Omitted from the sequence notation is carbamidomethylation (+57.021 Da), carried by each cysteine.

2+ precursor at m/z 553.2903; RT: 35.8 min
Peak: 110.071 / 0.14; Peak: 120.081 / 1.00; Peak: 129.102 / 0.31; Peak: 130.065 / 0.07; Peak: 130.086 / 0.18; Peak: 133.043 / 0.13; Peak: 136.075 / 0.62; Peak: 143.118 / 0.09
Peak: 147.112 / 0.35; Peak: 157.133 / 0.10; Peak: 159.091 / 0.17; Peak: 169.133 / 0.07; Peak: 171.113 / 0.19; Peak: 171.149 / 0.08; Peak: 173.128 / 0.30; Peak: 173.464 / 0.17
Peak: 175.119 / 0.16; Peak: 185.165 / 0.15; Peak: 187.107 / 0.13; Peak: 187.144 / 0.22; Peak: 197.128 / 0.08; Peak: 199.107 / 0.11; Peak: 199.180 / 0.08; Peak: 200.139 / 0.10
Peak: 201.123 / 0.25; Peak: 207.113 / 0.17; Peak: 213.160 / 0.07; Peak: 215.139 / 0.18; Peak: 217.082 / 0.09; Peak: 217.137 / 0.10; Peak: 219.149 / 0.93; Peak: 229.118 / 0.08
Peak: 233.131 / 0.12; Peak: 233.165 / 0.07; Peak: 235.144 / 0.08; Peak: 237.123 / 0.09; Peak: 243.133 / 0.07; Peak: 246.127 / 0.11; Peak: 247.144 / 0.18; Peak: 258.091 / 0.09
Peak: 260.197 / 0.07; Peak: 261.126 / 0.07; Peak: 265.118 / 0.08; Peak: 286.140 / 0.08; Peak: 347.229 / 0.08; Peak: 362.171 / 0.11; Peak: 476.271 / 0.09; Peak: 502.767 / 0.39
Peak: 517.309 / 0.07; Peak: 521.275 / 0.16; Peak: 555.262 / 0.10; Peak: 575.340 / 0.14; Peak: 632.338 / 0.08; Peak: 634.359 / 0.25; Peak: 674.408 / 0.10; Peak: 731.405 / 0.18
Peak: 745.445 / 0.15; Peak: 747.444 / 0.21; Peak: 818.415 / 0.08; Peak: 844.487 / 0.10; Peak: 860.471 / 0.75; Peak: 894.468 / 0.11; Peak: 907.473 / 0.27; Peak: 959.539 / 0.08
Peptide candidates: {"TPCLLTCIK": "75%", "TPCLITCIK": "25%"}
The sequence fits with Ile and with Leu.
Peaks accounted for (first sequence):
Peak: 110.071 / 0.14 <?>; Peak: 120.081 / 1.00 <?>; Peak: 129.102 / 0.31 <y1-H2O>; Peak: 130.065 / 0.07 <?>; Peak: 130.086 / 0.18 <y1-NH3>; Peak: 133.043 / 0.13 <immonium C(cam)>; Peak: 136.075 / 0.62 <?>; Peak: 143.118 / 0.09 <?>
Peak: 147.112 / 0.35 <y1>; Peak: 157.133 / 0.10 <?>; Peak: 159.091 / 0.17 <?>; Peak: 169.133 / 0.07 <?>; Peak: 171.113 / 0.19 <a2>; Peak: 171.149 / 0.08 <?>; Peak: 173.128 / 0.30 <?>; Peak: 173.464 / 0.17 <?>
Peak: 175.119 / 0.16 <?>; Peak: 185.165 / 0.15 <?>; Peak: 187.107 / 0.13 <?>; Peak: 187.144 / 0.22 <?>; Peak: 197.128 / 0.08 <?>; Peak: 199.107 / 0.11 <b2>; Peak: 199.180 / 0.08 <?>; Peak: 200.139 / 0.10 <?>
Peak: 201.123 / 0.25 <?>; Peak: 207.113 / 0.17 <?>; Peak: 213.160 / 0.07 <?>; Peak: 215.139 / 0.18 <?>; Peak: 217.082 / 0.09 <?>; Peak: 217.137 / 0.10 <?>; Peak: 219.149 / 0.93 <?>; Peak: 229.118 / 0.08 <?>
Peak: 233.131 / 0.12 <?>; Peak: 233.165 / 0.07 <?>; Peak: 235.144 / 0.08 <?>; Peak: 237.123 / 0.09 <?>; Peak: 243.133 / 0.07 <?>; Peak: 246.127 / 0.11 <?>; Peak: 247.144 / 0.18 <?>; Peak: 258.091 / 0.09 <?>
Peak: 260.197 / 0.07 <y2>; Peak: 261.126 / 0.07 <?>; Peak: 265.118 / 0.08 <?>; Peak: 286.140 / 0.08 <?>; Peak: 347.229 / 0.08 <?>; Peak: 362.171 / 0.11 <?>; Peak: 476.271 / 0.09 <?>; Peak: 502.767 / 0.39 <y8^2+>
Peak: 517.309 / 0.07 <?>; Peak: 521.275 / 0.16 <y4>; Peak: 555.262 / 0.10 <?>; Peak: 575.340 / 0.14 <?>; Peak: 632.338 / 0.08 <?>; Peak: 634.359 / 0.25 <y5>; Peak: 674.408 / 0.10 <?>; Peak: 731.405 / 0.18 <?>
Peak: 745.445 / 0.15 <?>; Peak: 747.444 / 0.21 <y6>; Peak: 818.415 / 0.08 <?>; Peak: 844.487 / 0.10 <?>; Peak: 860.471 / 0.75 <?>; Peak: 894.468 / 0.11 <?>; Peak: 907.473 / 0.27 <y7>; Peak: 959.539 / 0.08 <?>

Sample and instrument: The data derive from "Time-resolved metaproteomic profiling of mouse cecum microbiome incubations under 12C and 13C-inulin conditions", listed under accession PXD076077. Proteolysis was carried out with trypsin. Which instrument and fragmentation? Orbitrap Fusion and HCD.